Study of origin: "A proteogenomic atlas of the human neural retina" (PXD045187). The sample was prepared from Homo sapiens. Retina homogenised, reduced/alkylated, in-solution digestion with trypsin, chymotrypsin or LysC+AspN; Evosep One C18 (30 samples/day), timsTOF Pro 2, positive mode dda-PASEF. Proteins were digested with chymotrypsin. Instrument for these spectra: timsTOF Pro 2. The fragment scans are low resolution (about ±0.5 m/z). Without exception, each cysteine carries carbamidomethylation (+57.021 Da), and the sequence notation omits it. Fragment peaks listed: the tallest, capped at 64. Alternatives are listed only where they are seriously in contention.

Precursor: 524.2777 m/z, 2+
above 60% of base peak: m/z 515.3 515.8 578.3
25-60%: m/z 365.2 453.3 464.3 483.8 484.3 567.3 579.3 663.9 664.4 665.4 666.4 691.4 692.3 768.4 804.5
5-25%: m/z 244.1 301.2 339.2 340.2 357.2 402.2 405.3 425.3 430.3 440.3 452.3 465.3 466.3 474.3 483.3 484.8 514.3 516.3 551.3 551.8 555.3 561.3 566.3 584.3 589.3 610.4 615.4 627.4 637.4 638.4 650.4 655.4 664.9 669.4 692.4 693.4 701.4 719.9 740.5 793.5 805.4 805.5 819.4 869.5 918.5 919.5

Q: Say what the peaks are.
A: 365.2: y3; 464.3: y4; 578.3: y5; 691.4: y6; 804.5: y7; 919.5: y8; 244.1: b2; 357.2: b3; 584.3: b5; 561.3: y5-17; 339.2: b3-18; 452.3: b4-18; 453.3: b4-17; 566.3: b5-18; 567.3: b5-17; 793.5: b7-18; 515.3: p-18^2; 465.3: y4 isotope; 579.3: y5 isotope; 805.4: y7 isotope

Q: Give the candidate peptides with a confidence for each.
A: QDLLNVKM(ox)A (99%)

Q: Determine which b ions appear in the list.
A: b2, b3 and b5.

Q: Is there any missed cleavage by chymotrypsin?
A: Yes, 2: after L3 and L4.

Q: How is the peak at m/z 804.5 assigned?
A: m/z 804.5 corresponds to y7, i.e. the last 7 residues (LLNVKMA), charge 1+.